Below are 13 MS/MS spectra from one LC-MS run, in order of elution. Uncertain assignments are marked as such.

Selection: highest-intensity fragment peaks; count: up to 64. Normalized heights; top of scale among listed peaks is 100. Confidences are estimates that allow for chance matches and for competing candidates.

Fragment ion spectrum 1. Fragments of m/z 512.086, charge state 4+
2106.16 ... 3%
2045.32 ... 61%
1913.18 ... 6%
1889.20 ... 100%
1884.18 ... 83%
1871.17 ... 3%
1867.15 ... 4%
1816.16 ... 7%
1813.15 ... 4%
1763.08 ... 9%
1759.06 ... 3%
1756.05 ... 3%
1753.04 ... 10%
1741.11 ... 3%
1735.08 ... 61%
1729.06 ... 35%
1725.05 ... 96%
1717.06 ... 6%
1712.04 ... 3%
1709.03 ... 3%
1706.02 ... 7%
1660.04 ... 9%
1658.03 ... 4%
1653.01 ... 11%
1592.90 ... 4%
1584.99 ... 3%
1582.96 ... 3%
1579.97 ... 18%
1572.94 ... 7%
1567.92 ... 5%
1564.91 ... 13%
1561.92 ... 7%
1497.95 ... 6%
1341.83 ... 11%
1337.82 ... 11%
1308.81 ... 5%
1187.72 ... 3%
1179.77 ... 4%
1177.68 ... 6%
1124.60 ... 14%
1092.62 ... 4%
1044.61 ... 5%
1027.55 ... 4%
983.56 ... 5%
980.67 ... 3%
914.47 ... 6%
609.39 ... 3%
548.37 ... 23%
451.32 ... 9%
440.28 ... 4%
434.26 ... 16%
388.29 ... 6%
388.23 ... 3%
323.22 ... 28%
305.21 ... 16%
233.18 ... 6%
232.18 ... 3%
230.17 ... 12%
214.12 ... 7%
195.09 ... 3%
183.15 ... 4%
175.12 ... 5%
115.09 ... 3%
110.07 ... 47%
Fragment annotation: 2045.32 = precursor; 548.37 = y2; 305.21 = tag ion; 451.32 = y1; 1497.95 = b5; 1308.81 = y6; 1179.77 = y5; 980.67 = y3
Call: (+304.21)-K(+304.21)EAQK(+304.21)PK(+304.21)
Estimated confidence: 0.90
Other candidates: none in contention
Matched intensity: 15%
Cleavage: one end was not made by the enzyme

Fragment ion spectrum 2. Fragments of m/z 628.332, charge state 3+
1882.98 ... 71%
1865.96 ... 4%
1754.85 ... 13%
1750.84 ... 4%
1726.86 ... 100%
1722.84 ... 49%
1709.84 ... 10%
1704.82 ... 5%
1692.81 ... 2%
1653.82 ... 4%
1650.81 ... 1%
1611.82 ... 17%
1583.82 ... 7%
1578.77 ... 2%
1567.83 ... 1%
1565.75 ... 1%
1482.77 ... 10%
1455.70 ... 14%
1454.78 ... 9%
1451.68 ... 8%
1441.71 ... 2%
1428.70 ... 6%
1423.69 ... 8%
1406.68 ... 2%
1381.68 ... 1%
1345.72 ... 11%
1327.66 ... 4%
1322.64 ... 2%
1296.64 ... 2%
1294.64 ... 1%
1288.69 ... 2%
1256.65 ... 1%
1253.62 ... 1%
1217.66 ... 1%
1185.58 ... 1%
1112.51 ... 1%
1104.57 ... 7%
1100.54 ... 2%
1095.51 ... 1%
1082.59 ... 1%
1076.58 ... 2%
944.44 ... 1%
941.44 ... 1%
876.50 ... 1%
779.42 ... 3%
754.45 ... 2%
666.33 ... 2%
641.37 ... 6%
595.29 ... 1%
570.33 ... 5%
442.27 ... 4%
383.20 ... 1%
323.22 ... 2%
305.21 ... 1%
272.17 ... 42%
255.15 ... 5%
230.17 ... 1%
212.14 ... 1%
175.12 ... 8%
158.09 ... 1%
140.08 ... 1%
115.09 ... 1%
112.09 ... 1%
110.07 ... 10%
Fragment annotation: 1882.98 = precursor; 272.17 = y2; 1611.82 = b12; 1345.72 = b10; 110.07 = immonium H; 1482.77 = b11; 1454.78 = a11; 175.12 = y1; 1583.82 = a12; 1104.57 = b7; 641.37 = b3; 255.15 = y2-NH3; 570.33 = b2; 442.27 = b1; 779.42 = y7; 754.45 = b4; 666.33 = y6; 1296.64 = y12-NH3; 1076.58 = a7; 1288.69 = b9; 1441.71 = y13; 112.09 = immonium R-NH3; 1217.66 = b8; 158.09 = y1-NH3; 383.20 = y3-H2O; 1112.51 = y10-NH3; 305.21 = tag ion; 595.29 = y5
Call: (+304.21)-HQALQAEIAGHEPR with a sodium ion in place of a proton (+21.982 Da) (unlocalised)
Estimated confidence: 0.90
Other candidates: none in contention

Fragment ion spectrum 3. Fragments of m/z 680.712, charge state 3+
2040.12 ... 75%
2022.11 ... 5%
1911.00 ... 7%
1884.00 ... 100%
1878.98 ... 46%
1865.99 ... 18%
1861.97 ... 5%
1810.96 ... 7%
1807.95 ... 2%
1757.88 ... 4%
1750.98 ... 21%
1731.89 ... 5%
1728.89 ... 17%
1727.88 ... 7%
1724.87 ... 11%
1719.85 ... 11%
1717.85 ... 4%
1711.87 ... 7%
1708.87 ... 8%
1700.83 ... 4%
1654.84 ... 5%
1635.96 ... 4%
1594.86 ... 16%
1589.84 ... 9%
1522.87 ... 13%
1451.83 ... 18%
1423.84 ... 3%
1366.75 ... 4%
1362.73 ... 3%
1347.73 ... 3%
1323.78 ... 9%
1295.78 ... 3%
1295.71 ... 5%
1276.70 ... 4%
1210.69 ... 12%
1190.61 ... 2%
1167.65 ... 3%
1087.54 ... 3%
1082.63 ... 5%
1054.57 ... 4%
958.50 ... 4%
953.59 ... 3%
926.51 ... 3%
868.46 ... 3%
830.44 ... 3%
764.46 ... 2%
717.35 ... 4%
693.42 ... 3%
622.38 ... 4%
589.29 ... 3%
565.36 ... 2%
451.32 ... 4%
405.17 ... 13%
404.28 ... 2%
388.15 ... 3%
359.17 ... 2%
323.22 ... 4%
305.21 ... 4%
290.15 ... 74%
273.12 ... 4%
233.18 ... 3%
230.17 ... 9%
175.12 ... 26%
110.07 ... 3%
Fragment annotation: 2040.12 = precursor; 290.15 = y2; 175.12 = y1; 1750.98 = b10; 1451.83 = b7; 1522.87 = b8; 405.17 = y3; 1210.69 = b5; 1323.78 = b6; 1082.63 = b4; 305.21 = tag ion; 958.50 = y8; 1635.96 = b9; 717.35 = y6; 273.12 = y2-NH3; 830.44 = y7; 589.29 = y5; 1423.84 = a7; 388.15 = y3-NH3; 953.59 = b3; 1295.78 = a6; 1087.54 = y9
Call: (+304.21)-SEK(+304.21)EQLQALN(+0.98)DR
Estimated confidence: 0.99
Other candidates: none in contention
Matched intensity: 45%

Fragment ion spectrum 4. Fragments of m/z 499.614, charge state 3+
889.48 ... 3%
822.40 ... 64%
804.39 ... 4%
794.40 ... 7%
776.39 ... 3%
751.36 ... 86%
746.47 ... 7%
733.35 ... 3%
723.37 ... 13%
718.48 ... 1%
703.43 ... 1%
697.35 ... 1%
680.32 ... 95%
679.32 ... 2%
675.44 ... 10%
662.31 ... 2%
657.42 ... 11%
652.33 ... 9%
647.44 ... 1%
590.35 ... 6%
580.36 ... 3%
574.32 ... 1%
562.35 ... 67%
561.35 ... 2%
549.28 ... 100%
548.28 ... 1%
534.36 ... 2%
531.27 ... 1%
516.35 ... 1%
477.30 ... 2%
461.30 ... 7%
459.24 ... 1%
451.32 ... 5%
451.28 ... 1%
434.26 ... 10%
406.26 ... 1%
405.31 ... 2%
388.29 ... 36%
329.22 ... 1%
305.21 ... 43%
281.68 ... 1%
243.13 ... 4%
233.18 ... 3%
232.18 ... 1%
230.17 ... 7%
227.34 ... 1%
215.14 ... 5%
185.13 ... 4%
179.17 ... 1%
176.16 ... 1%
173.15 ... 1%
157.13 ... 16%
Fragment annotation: 549.28 = b2; 680.32 = b3; 751.36 = b4; 562.35 = y2; 822.40 = b5; 305.21 = tag ion; 157.13 = int(AL-CO); 723.37 = a4; 657.42 = y3-H2O; 675.44 = y3; 434.26 = b1; 652.33 = a3; 794.40 = a5; 746.47 = y4; 451.32 = y1; 185.13 = int(AL); 804.39 = b5-H2O; 733.35 = b4-H2O; 662.31 = b3-H2O; 329.22 = y3-H2O++; 531.27 = b2-H2O; 406.26 = a1; 281.68 = y2++
Call: (+304.21)-EDMAALE(-18.01)K(+304.21)
Estimated confidence: 0.90
Other candidates: none in contention
Matched intensity: 85%

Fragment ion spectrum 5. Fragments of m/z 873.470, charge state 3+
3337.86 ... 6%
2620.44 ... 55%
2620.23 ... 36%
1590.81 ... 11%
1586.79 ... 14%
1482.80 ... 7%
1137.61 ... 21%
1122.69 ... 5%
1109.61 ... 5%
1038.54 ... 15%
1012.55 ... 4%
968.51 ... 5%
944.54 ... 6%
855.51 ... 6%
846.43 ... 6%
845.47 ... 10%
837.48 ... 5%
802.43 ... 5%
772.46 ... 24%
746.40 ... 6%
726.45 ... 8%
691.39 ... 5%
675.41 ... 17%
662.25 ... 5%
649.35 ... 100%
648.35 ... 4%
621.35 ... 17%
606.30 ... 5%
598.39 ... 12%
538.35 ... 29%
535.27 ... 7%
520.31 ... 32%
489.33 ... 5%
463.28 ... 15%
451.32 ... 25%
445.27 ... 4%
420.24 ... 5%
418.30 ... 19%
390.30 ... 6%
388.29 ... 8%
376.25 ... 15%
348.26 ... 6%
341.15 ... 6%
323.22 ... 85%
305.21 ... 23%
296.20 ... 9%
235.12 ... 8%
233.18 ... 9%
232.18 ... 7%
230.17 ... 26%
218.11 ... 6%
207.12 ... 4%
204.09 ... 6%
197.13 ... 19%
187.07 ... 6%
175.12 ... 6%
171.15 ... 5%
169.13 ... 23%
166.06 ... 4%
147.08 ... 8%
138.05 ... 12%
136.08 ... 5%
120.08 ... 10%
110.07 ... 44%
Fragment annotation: 451.32 = y1; 305.21 = tag ion; 1137.61 = b7; 1038.54 = b6; 598.39 = y2; 120.08 = immonium F; 726.45 = y3; 837.48 = y4-NH3; 1109.61 = a7; 802.43 = b4-H2O; 691.39 = b3
Call: EK(+304.21)EEFAVPENSTVQQFK(+304.21)
Estimated confidence: 0.90
Other candidates: none in contention
Matched intensity: 14%

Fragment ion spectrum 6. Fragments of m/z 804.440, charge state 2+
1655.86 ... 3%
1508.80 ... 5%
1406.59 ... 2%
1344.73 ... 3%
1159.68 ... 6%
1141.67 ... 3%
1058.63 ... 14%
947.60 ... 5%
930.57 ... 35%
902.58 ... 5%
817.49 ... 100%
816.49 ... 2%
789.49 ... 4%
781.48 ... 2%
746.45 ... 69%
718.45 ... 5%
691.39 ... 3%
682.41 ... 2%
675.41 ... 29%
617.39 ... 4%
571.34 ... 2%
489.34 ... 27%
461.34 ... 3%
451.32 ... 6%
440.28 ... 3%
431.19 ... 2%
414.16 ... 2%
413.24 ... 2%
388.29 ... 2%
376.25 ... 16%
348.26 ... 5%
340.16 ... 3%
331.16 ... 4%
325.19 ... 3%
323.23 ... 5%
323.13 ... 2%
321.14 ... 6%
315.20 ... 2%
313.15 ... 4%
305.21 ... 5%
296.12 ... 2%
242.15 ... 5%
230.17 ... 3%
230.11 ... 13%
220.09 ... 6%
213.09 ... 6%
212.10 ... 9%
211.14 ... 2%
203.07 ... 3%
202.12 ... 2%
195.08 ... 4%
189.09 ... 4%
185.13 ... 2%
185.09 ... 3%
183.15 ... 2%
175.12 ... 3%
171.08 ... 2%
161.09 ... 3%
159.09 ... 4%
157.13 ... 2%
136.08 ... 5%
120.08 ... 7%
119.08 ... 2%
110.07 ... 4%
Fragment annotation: 817.49 = b5; 746.45 = b4; 930.57 = b6; 675.41 = b3; 489.34 = b2; 376.25 = b1; 1058.63 = b7; 230.11 = int(QT); 212.10 = int(QT-H2O); 1159.68 = b8; 220.09 = y2; 321.14 = y3; 242.15 = int(LQ); 718.45 = a4; 348.26 = a1; 902.58 = a6; 305.21 = tag ion; 789.49 = a5; 331.16 = int(TQT); 313.15 = int(TQT-H2O); 189.09 = int(TS); 159.09 = immonium W; 203.07 = y2-NH3; 461.34 = a2; 1141.67 = b8-H2O; 161.09 = int(TS-CO); 171.08 = int(TS-H2O); 431.19 = y4-H2O; 202.12 = int(QT-CO); 185.13 = int(AL); 157.13 = int(AL-CO)
Call: (+304.21)-AIWAALQTQTSN
Estimated confidence: 0.99
Other candidates: none in contention
Matched intensity: 78%
Cleavage: one end was not made by the enzyme

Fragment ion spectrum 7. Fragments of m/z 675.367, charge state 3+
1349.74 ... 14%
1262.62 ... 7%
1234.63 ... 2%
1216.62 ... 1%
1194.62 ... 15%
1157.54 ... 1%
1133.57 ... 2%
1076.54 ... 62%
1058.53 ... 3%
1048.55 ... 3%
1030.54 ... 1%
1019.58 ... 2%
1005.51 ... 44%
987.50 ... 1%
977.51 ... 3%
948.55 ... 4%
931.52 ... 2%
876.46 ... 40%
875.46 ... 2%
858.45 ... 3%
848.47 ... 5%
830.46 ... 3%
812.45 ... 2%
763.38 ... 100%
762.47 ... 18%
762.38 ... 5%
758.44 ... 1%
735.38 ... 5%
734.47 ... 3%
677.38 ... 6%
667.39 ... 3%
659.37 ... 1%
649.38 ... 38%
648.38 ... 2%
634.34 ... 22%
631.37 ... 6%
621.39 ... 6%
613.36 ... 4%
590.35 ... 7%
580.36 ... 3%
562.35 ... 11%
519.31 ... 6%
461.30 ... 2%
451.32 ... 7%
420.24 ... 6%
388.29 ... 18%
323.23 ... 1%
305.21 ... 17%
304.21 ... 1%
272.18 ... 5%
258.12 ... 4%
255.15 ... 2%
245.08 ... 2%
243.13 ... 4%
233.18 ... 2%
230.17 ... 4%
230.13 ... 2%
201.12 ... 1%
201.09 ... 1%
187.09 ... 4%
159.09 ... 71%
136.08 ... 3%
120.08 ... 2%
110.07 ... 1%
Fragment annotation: nothing assigned
Call: unidentified

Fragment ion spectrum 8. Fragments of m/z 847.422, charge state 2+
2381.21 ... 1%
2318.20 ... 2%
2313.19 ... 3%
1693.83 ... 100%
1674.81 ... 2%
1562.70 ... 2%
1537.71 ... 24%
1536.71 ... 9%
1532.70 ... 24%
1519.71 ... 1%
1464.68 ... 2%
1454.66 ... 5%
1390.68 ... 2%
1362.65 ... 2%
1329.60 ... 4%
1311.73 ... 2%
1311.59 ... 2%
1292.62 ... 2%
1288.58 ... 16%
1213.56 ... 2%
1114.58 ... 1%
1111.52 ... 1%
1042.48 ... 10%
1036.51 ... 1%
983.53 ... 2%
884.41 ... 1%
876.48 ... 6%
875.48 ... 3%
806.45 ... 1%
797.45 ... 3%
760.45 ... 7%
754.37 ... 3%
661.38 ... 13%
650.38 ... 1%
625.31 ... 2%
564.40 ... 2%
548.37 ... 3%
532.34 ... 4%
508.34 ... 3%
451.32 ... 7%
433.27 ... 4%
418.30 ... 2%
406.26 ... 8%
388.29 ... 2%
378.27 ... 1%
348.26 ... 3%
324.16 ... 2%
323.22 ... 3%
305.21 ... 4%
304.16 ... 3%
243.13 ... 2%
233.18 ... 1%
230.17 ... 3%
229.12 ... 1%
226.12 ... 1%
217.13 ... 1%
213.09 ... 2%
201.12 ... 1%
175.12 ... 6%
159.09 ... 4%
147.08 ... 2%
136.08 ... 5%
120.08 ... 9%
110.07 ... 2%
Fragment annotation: 1693.83 = precursor; 1288.58 = y9; 120.08 = immonium F; 406.26 = b1; 175.12 = y1; 159.09 = immonium W; 305.21 = tag ion; 304.16 = y2; 797.45 = b4; 983.53 = b5; 1390.68 = b8; 650.38 = b3; 378.27 = a1; 1114.58 = b6
Call: (+304.21)-TPFFWMFEER
Estimated confidence: 0.90
Other candidates: none in contention
Matched intensity: 45%
Cleavage: one end was not made by the enzyme

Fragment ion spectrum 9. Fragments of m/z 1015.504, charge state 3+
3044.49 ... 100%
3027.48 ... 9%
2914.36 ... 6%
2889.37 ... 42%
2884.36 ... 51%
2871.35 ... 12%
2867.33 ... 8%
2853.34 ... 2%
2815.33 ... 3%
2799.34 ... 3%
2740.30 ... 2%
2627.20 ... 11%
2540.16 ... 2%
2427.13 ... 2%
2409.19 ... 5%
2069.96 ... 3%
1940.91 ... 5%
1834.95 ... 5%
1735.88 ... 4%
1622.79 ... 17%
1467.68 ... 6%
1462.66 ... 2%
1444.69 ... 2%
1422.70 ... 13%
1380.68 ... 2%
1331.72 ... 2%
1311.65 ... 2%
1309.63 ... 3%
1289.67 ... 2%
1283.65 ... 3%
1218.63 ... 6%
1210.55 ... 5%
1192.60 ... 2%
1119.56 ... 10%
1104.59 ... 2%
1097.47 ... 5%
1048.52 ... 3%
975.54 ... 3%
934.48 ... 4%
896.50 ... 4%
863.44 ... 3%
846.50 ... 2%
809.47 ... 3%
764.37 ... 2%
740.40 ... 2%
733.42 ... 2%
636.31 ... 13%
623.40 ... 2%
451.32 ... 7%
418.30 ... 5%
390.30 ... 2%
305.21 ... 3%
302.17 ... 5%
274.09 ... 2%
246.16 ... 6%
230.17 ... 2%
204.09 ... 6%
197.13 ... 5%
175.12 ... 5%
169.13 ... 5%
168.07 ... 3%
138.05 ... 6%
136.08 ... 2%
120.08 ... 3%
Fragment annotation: nothing assigned
Call: unassigned

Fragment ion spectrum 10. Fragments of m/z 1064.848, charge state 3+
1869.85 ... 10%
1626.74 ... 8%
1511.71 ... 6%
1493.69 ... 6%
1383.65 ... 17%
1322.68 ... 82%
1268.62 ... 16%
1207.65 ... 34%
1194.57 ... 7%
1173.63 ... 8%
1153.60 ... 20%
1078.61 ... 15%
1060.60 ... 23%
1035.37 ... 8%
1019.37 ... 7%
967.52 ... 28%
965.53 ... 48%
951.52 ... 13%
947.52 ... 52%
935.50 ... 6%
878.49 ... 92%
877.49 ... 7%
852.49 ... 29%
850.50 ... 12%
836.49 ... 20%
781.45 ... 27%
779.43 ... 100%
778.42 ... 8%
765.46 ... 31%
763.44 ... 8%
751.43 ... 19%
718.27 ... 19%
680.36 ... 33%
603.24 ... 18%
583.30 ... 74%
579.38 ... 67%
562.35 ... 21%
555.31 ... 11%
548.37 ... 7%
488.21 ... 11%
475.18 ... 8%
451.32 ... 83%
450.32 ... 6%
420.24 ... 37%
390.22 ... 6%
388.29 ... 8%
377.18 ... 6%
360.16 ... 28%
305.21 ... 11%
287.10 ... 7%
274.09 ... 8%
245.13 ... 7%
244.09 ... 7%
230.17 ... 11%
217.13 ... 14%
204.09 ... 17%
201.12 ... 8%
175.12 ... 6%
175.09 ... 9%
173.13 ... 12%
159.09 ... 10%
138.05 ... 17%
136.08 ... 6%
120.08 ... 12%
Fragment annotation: 779.43 = b4; 878.49 = b5; 451.32 = y1; 1322.68 = b9; 583.30 = b2; 579.38 = y2; 947.52 = b6-H2O; 965.53 = b6; 420.24 = b1; 1207.65 = b8; 680.36 = b3; 852.49 = y4; 360.16 = int(DPF); 967.52 = y5; 781.45 = y3; 1060.60 = b7-H2O; 562.35 = y2-NH3; 1153.60 = y6; 718.27 = int(PFDQDD); 751.43 = a4; 603.24 = int(PFDQD); 1383.65 = y8; 1268.62 = y7; 1078.61 = b7; 217.13 = int(PF-CO); 120.08 = immonium F; 850.50 = a5; 173.13 = int(SI-CO); 488.21 = int(PFDQ); 305.21 = tag ion; 555.31 = a2; 159.09 = immonium W; 763.44 = y3-H2O; 475.18 = int(DPFD); 201.12 = int(SI); 1626.74 = y10; 245.13 = int(PF); 244.09 = int(DQ); 1493.69 = y9-H2O; 136.08 = immonium Y; 1511.71 = y9
Call: (+304.21)-DYPVVSIEDPFDQDDWDAW(+15.99)QK(+304.21)
Estimated confidence: 0.55
Other candidates: (+304.21)-DYPVVSIEDPFDQDDW(+15.99)DAWQK(+304.21) (0.15); something unlisted (0.30)

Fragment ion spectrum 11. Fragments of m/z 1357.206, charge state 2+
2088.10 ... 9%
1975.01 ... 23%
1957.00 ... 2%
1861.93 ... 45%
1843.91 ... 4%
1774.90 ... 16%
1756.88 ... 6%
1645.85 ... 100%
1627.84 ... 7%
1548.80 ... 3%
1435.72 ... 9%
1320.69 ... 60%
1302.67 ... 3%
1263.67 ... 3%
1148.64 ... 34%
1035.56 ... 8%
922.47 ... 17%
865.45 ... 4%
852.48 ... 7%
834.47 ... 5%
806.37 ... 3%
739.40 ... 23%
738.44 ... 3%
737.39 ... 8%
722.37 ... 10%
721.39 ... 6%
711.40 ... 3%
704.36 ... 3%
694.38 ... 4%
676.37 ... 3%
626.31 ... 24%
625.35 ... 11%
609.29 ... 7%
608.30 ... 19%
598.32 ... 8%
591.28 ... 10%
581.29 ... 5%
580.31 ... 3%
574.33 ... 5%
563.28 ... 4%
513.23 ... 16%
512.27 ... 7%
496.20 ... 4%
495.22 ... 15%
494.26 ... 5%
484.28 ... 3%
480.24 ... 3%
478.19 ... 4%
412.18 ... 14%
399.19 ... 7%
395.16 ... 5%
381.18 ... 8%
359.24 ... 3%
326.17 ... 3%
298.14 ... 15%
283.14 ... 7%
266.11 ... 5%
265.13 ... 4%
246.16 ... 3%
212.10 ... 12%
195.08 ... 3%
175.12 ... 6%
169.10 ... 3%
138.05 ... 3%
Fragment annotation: 1645.85 = y15; 1320.69 = y12; 1861.93 = y17; 1148.64 = y10; 626.31 = b6; 739.40 = b7; 1975.01 = y18; 608.30 = b6-H2O; 922.47 = y8; 1774.90 = y16; 513.23 = b5; 298.14 = int(PAE); 495.22 = b5-H2O; 412.18 = b4; 212.10 = b2; 625.35 = int(PAETLL); 722.37 = b7-NH3; 2088.10 = y19; 1435.72 = y13; 1035.56 = y9; 598.32 = a6; 737.39 = y6; 283.14 = b3; 609.29 = b6-NH3; 852.48 = b8; 399.19 = int(PAET); 512.27 = int(PAETL); 1627.84 = y15-H2O; 1756.88 = y16-H2O; 175.12 = y1; 721.39 = b7-H2O; 574.33 = y5; 266.11 = b3-NH3; 834.47 = b8-H2O; 395.16 = b4-NH3; 265.13 = b3-H2O; 496.20 = b5-NH3; 1843.91 = y17-H2O; 865.45 = y7; 1548.80 = y14; 711.40 = a7; 169.10 = int(PA); 246.16 = y2; 1302.67 = y12-H2O; 195.08 = b2-NH3; 1263.67 = y11; 326.17 = int(PLD); 359.24 = y3; 1957.00 = y18-H2O
Call: NPAETLLLSEPLDGDLLGQYSQLAR
Estimated confidence: 0.99
Other candidates: none in contention
Matched intensity: 91%

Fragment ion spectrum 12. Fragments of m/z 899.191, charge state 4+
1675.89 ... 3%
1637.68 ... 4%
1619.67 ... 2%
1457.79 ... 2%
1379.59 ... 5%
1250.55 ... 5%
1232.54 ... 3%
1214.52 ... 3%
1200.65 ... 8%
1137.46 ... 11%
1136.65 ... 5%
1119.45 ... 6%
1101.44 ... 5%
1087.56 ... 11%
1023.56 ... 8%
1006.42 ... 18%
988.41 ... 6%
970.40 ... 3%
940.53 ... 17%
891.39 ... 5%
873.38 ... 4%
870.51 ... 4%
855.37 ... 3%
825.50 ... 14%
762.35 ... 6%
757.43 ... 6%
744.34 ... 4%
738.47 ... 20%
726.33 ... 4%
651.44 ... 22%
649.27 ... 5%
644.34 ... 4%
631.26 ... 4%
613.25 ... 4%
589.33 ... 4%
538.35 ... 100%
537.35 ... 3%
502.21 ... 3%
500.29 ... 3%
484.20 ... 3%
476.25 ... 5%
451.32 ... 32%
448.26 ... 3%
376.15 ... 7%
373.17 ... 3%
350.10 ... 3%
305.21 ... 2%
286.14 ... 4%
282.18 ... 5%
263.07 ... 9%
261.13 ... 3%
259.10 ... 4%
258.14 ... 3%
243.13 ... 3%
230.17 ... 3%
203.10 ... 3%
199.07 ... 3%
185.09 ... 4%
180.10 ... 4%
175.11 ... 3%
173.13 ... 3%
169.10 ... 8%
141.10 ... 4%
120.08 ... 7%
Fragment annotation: 538.35 = y2; 451.32 = y1; 651.44 = y3; 738.47 = y4; 1006.42 = b9; 940.53 = y6; 825.50 = y5; 1087.56 = y7; 1137.46 = b10; 263.07 = int(M(+15.99)D); 169.10 = int(PA); 1200.65 = y8; 1023.56 = y7-CH4SO; 120.08 = immonium F; 376.15 = int(IM(+15.99)D); 988.41 = b9-H2O; 1119.45 = b10-H2O; 762.35 = b7; 282.18 = int(PAI); 891.39 = b8; 1136.65 = y8-CH4SO; 649.27 = b6; 1379.59 = b12; 1250.55 = b11; 744.34 = b7-H2O; 631.26 = b6-H2O; 1637.68 = b15; 141.10 = int(PA-CO); 286.14 = b3-H2O; 873.38 = b8-H2O; 185.09 = b2-H2O; 259.10 = int(SGN); 1232.54 = b11-H2O; 203.10 = b2; 175.11 = a2; 243.13 = int(EL); 350.10 = int(M(+15.99)DS); 258.14 = int(SGI); 373.17 = b4-H2O; 1675.89 = y13; 500.29 = int(PAIFA); 502.21 = b5-H2O; 261.13 = int(IM(+15.99)); 305.21 = tag ion; 1457.79 = y11; 1619.67 = b15-H2O
Call: TTTSEELEDMLESGNPAIFASGIIM(+15.99)DSSISK(+304.21)
Estimated confidence: 0.99
Other candidates: none in contention
Matched intensity: 86%

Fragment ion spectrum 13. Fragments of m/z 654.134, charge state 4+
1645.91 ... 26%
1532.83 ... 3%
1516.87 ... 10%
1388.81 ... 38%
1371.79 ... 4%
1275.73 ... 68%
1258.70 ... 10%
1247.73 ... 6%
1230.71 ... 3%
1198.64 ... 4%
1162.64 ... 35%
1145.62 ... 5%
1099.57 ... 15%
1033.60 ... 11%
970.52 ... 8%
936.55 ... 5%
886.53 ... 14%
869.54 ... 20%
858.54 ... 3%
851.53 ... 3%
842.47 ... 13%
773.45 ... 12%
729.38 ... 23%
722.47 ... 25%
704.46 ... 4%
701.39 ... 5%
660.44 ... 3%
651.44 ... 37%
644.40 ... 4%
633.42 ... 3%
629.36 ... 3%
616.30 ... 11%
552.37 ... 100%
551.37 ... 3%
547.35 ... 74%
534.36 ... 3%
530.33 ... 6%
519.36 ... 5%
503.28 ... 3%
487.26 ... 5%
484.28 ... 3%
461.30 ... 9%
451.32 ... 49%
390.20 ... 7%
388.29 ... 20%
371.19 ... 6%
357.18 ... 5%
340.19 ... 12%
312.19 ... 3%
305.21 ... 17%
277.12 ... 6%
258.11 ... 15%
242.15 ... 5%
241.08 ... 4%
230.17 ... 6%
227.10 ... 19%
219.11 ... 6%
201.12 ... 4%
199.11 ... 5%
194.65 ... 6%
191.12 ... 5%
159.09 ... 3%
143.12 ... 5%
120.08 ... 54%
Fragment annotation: 552.37 = y2; 547.35 = b2; 1275.73 = b8; 120.08 = immonium F; 451.32 = y1; 1388.81 = b9; 651.44 = y3; 1162.64 = b7; 1645.91 = b11; 722.47 = y4; 729.38 = int(PEIFEL); 869.54 = y5; 227.10 = int(PE); 305.21 = tag ion; 258.11 = int(QE); 886.53 = b5; 340.19 = int(PEI); 773.45 = b4; 616.30 = int(PEIFE); 1033.60 = b6; 1258.70 = b8-NH3; 1516.87 = b10; 390.20 = int(EIF); 371.19 = int(IQE); 530.33 = b2-NH3; 277.12 = int(FE); 219.11 = int(FA); 1247.73 = a8; 519.36 = a2; 199.11 = int(PE-CO); 242.15 = int(IQ); 357.18 = int(QEV); 1145.62 = b7-NH3; 487.26 = int(PEIF); 191.12 = int(FA-CO); 201.12 = int(VT); 704.46 = y4-H2O; 644.40 = b3; 1371.79 = b9-NH3; 633.42 = y3-H2O; 503.28 = int(IFEL); 629.36 = b8-H2O++; 858.54 = a5; 851.53 = y5-H2O; 484.28 = int(ELIQ); 534.36 = y2-H2O
Call: NK(+304.21)PEIFELIQEVFAVTK(+304.21)
Estimated confidence: 0.99
Other candidates: none in contention
Matched intensity: 87%

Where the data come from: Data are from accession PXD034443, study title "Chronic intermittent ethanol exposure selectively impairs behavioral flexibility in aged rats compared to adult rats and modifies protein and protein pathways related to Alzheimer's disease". Derived from Rattus norvegicus. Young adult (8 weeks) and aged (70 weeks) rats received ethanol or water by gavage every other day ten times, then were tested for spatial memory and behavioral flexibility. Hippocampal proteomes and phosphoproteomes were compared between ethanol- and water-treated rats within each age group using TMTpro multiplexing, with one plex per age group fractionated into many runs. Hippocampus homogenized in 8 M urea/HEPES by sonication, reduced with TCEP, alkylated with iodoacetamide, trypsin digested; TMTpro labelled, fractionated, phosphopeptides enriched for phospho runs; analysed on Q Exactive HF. Proteins were digested with trypsin. Data acquired on Q Exactive HF.